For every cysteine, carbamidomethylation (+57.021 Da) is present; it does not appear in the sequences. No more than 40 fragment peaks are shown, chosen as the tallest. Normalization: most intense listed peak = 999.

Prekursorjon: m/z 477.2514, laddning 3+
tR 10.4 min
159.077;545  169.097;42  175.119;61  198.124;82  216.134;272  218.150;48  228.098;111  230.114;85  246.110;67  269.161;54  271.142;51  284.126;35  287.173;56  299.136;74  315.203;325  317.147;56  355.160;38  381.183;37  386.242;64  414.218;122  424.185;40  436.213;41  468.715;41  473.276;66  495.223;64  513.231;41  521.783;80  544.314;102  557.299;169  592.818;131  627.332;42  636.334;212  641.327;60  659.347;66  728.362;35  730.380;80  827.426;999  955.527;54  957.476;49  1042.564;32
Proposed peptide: SASAAPFSPSPAIAR, probability 50%
Measured neutral mass: 1428.732 Da
Matched peaks: y(1) +R = 175.119 | y(10) = 1042.564 | y(10)^2 = 521.783 | y(11)^2 +A = 557.299 | y(12)^2 +A = 592.818 | y(13)^2 +S = 636.334 | b(2) +SA = 159.077 | b(3) +S = 246.110 | b(4) +A = 317.147 | y(13)-H2O^2 = 627.332 | b(3)-H2O = 228.098 | b(4)-H2O = 299.136 | internal ASA = 230.114

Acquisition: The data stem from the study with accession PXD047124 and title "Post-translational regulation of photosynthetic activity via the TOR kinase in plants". The sample originates from Nicotiana benthamiana. Conditions of this sample: material: leaf; treatment: biotin labelling; time: 2 h; extract: streptavidin enrichment of biotinylated proteins. enzyme=trypsin. MS/MS on Q Exactive, fragmentation by HCD.